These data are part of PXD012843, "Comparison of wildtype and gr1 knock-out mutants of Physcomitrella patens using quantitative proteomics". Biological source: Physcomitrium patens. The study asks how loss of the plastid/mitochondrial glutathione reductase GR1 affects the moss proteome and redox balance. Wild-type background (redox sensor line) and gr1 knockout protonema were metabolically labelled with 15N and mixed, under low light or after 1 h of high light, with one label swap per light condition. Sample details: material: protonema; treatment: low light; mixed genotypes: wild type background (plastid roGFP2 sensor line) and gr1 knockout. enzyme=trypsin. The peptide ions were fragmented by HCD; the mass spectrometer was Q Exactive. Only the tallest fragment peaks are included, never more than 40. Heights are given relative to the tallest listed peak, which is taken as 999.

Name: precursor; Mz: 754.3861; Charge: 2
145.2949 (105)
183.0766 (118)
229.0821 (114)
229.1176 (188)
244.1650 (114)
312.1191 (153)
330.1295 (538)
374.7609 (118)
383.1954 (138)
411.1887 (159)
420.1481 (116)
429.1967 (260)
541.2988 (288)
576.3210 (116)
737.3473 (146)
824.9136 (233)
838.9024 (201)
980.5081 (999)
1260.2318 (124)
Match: EAEVVPEAAAPEAPK
Certainty: 90%
Share of listed intensity explained: 67%; Backbone bonds with an ion: 5 of 14; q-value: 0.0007; Neutral mass: 1506.758 Da; Stretches of unproven order: E1-E3, P6-A10, P11-A13, P14-K15
Ions assigned: b2-H2O (183.08), internal-EV (229.12), y2 (244.17), b3-H2O (312.12), b3 (330.13), b4-H2O (411.19), b4 (429.20), y5 (541.30), y10 (980.51)